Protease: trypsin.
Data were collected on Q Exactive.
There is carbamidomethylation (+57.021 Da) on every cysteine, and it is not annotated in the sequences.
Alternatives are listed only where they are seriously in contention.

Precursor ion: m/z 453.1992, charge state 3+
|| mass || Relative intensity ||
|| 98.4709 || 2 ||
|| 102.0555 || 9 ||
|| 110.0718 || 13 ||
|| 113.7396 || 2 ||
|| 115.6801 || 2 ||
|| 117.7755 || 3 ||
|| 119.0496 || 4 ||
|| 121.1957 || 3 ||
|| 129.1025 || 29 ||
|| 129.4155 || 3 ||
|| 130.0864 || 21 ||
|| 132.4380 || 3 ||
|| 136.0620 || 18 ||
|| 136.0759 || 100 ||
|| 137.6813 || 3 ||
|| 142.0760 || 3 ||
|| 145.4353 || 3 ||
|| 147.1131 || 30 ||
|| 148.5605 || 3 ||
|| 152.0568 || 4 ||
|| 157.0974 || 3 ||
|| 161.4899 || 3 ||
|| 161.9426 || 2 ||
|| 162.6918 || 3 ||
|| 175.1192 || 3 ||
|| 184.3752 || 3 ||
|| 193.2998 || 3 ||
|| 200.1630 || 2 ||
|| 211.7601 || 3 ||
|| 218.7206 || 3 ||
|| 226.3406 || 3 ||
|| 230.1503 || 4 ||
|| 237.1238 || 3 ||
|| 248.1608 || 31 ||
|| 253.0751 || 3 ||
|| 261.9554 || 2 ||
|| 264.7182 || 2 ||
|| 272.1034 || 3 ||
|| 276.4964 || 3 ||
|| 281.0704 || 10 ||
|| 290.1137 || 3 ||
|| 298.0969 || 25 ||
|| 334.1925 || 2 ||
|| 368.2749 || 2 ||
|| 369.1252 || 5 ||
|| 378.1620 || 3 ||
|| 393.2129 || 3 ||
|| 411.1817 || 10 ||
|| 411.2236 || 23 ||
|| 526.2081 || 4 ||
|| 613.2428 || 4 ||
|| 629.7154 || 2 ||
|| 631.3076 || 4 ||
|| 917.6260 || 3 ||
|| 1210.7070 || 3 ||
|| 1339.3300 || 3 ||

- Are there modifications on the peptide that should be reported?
  No modifications to list.

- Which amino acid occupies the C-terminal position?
  It is lysine (K).

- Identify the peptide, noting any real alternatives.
  - CHLDSNGYYTK (very high, 99%)

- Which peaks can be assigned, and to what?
  136.0759 = Imm-Y | 248.1608 = y2 | 147.1131 = y1 | 129.1025 = y1-H2O | 298.0969 = b2 | 411.2236 = y3 | 130.0864 = y1-NH3 | 110.0718 = Imm-H | 411.1817 = b3 | 631.3076 = y5 | 526.2081 = b4 | 613.2428 = b5 | 230.1503 = y2-H2O | 393.2129 = y3-H2O

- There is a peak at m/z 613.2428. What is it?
  The m/z 613.2428 peak is b5, meaning the first 5 residues (CHLDS), charge 1+.

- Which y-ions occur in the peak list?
  y1, y2, y3 and y5.